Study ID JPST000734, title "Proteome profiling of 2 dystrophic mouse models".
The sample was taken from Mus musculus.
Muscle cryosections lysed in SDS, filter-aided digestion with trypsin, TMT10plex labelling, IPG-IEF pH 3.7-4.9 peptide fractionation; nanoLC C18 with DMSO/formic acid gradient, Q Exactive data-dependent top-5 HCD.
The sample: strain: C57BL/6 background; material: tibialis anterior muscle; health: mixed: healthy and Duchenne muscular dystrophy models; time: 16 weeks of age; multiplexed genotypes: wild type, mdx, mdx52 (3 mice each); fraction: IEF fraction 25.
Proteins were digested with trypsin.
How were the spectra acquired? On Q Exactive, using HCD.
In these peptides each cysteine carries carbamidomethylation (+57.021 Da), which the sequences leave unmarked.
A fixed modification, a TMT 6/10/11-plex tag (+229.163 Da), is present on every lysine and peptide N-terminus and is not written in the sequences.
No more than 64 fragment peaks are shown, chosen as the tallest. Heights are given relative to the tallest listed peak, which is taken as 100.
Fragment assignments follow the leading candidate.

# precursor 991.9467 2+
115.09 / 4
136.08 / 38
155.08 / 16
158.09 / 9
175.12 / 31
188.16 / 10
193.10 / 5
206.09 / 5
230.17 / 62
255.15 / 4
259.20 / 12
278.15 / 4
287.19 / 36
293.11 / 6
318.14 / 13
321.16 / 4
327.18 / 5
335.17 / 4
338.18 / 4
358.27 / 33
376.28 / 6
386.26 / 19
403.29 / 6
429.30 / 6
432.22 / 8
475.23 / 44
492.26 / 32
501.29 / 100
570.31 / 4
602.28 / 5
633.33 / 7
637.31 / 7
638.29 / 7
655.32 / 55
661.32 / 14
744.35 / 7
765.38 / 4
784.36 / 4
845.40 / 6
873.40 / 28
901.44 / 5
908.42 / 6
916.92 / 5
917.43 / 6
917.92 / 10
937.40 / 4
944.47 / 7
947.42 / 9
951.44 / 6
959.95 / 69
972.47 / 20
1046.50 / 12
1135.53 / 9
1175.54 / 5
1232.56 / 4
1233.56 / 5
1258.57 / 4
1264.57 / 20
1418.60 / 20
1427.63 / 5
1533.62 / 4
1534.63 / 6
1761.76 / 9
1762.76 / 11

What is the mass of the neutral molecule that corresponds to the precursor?
1981.879 Da, i.e. (m/z − 1.00728) × 2.

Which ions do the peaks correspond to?
175.12,y1+ +R
338.18,y2+ +Y
492.26,y4+ +PG
655.32,y5+ +Y
784.36,y6+ +E
947.42,y7+ +Y
1046.50,y8+ +V
1175.54,y9+ +E
287.19,b1+ +G
386.26,b2+ +V
501.29,b3+ +D
661.32,b4+ +C
937.40,b6+ +M(+15.99)E
158.09,y1-NH3+
321.16,y2-NH3+
475.23,y4-NH3+
638.29,y5-NH3+
1258.57,y10-CH4SO+
1418.60,y11-CH4SO+
1533.62,y12-CH4SO+
744.35,b5-CH4SO+
873.40,b6-CH4SO+
972.47,b7-CH4SO+
1135.53,b8-CH4SO+
1264.57,b9-CH4SO+
1427.63,b10-CH4SO+
259.20,a1+
358.27,a2+
633.33,a4+
959.95,parent-CH4SO++
155.08,int. PG
293.11,int. YE
318.14,int. YPG
136.08,imm. Y
230.17,tag ion
1534.63,y12-CH4SO+ isotope

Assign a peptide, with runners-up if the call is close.
1. GVDCM(+15.99)EVYEYPGYR, probability 99%

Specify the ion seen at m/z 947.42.
The peak at m/z 947.42 is the ion y7+, which here means the last 7 residues (YEYPGYR), charge 1+.